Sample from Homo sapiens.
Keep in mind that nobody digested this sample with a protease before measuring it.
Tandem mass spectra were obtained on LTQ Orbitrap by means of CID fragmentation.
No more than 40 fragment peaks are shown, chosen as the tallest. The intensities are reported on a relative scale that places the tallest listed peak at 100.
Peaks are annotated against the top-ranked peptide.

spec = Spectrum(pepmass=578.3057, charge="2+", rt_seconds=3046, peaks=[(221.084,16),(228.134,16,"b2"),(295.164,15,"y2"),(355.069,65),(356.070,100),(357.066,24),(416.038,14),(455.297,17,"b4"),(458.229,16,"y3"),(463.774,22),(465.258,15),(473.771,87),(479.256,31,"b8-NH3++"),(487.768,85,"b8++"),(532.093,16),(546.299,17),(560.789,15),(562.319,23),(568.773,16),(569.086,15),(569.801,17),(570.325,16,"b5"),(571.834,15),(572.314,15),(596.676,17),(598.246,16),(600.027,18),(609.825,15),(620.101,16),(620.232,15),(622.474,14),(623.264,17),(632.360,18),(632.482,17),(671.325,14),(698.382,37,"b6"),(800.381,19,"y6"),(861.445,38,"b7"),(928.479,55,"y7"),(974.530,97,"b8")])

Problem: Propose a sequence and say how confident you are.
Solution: VQKVDQYLY, high

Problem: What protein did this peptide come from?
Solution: Hexokinase-2 (HK2, P52789), residues 19 to 27.